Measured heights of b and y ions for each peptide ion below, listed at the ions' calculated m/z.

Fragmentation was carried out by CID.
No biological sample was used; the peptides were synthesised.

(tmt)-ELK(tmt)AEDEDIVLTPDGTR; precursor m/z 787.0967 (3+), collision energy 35
	(333.188, 0.370) (y3)
	(359.213, 0.040) (b1)
	(415.281, 0.040) (b3++)
	(448.215, 0.020) (y4)
	(450.800, 0.030) (b4++)
	(472.297, 0.020) (b2)
	(515.321, 0.190) (b5++)
	(545.268, 0.130) (y5)
	(572.834, 0.620) (b6++)
	(637.356, 0.100) (b7++)
	(646.315, 0.180) (y6)
	(694.869, 1.000) (b8++)
	(730.349, 0.020) (y13++)
	(751.411, 0.630) (b9++)
	(759.400, 0.230) (y7)
	(800.945, 0.640) (b10++)
	(829.555, 0.010) (b3)
	(857.487, 0.570) (b11++)
	(858.468, 0.260) (y8)
	(900.592, 0.020) (b4)
	(908.011, 0.150) (b12++)
	(944.497, 0.030) (y15++)
	(956.538, 0.010) (b13++)
	(971.552, 0.350) (y9)
	(1001.039, 0.100) (y16++)
	(1014.051, 0.420) (b14++)
	(1029.635, 0.020) (b5)
	(1086.579, 0.070) (y10)
	(1093.086, 0.080) (b16++)
	(1144.661, 0.020) (b6)
	(1215.622, 0.210) (y11)
	(1330.649, 0.050) (y12)
	(1388.731, 0.020) (b8)
	(1459.691, 0.010) (y13)
	(1501.815, 0.020) (b9)
	(1530.728, 0.020) (y14)
	(1600.883, 0.010) (b10)

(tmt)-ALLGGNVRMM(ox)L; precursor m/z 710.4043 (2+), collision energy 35
	(279.137, 0.053) (y2)
	(301.207, 0.631) (b1)
	(410.178, 0.105) (y3)
	(414.291, 0.947) (b2)
	(505.819, 0.474) (b8++)
	(527.375, 1.000) (b3)
	(566.279, 0.053) (y4)
	(571.339, 0.316) (b9++)
	(584.397, 0.421) (b4)
	(641.418, 0.316) (b5)
	(644.857, 0.947) (b10++)
	(665.347, 0.053) (y5)
	(755.461, 0.368) (b6)
	(836.412, 0.158) (y7)
	(854.530, 0.263) (b7)
	(893.433, 0.895) (y8)
	(1006.517, 0.579) (y9)
	(1010.631, 0.053) (b8)
	(1119.601, 0.368) (y10)

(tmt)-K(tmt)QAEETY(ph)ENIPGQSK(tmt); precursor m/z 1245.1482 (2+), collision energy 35
	(376.276, 0.050) (y1)
	(463.308, 0.070) (y2)
	(587.428, 0.110) (b1)
	(591.366, 0.030) (y3)
	(648.388, 0.040) (y4)
	(715.487, 0.090) (b2)
	(745.441, 1.000) (y5)
	(759.368, 0.010) (b8++)
	(786.524, 0.080) (b3)
	(787.869, 0.040) (y11++)
	(816.390, 0.020) (b9++)
	(852.390, 0.030) (y12++)
	(858.525, 0.170) (y6)
	(872.932, 0.020) (b10++)
	(887.909, 0.050) (y13++)
	(915.566, 0.180) (b4)
	(921.458, 0.010) (b11++)
	(949.969, 0.030) (b12++)
	(951.938, 0.020) (y14++)
	(972.568, 0.120) (y7)
	(1044.609, 0.140) (b5)
	(1057.514, 0.010) (b14++)
	(1101.610, 0.080) (y8)
	(1145.657, 0.070) (b6)
	(1344.640, 0.030) (y9)
	(1388.686, 0.040) (b7)
	(1445.688, 0.050) (y10)
	(1517.729, 0.090) (b8)
	(1574.730, 0.010) (y11)
	(1631.772, 0.120) (b9)
	(1744.856, 0.600) (b10)
	(1774.810, 0.020) (y13)
	(1898.930, 0.020) (b12)

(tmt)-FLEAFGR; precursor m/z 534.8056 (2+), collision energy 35
	(175.119, 0.090) (y1)
	(232.140, 0.030) (y2)
	(377.239, 0.260) (b1)
	(379.209, 0.050) (y3)
	(450.246, 0.970) (y4)
	(490.323, 0.200) (b2)
	(579.289, 0.160) (y5)
	(619.365, 1.000) (b3)
	(690.402, 0.560) (b4)
	(692.373, 0.380) (y6)
	(837.471, 0.420) (b5)
	(894.492, 0.360) (b6)

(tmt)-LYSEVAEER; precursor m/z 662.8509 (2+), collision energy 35
	(252.624, 0.020) (y4++)
	(304.162, 0.780) (y2)
	(343.254, 0.270) (b1)
	(433.204, 0.020) (y3)
	(504.241, 0.060) (y4)
	(506.318, 0.190) (b2)
	(593.350, 0.090) (b3)
	(603.310, 0.360) (y5)
	(722.392, 0.480) (b4)
	(732.352, 0.050) (y6)
	(819.384, 0.220) (y7)
	(821.461, 0.400) (b5)
	(892.498, 0.380) (b6)
	(982.448, 0.450) (y8)
	(1021.540, 1.000) (b7)
	(1150.583, 0.300) (b8)

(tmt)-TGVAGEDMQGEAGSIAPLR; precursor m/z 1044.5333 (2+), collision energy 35
	(331.218, 0.050) (b1)
	(385.256, 0.080) (y3)
	(388.239, 0.120) (b2)
	(456.293, 0.100) (y4)
	(457.259, 0.020) (y9++)
	(485.769, 0.030) (y10++)
	(487.308, 0.250) (b3)
	(558.345, 0.170) (b4)
	(569.377, 0.030) (y5)
	(615.366, 0.080) (b5)
	(656.409, 0.030) (y6)
	(713.430, 0.110) (y7)
	(744.409, 0.210) (b6)
	(784.468, 0.430) (y8)
	(859.436, 0.930) (b7)
	(913.510, 0.060) (y9)
	(970.532, 0.240) (y10)
	(990.476, 0.130) (b8)
	(1098.590, 0.100) (y11)
	(1118.535, 0.150) (b9)
	(1175.556, 0.070) (b10)
	(1229.631, 1.000) (y12)
	(1304.599, 0.260) (b11)
	(1344.658, 0.240) (y13)
	(1375.636, 0.070) (b12)
	(1432.658, 0.030) (b13)
	(1473.700, 0.050) (y14)
	(1519.690, 0.050) (b14)
	(1530.722, 0.250) (y15)
	(1601.759, 0.300) (y16)
	(1632.774, 0.070) (b15)
	(1700.827, 0.030) (y17)
	(1703.811, 0.140) (b16)
	(1757.849, 0.120) (y18)
	(1913.948, 0.040) (b18)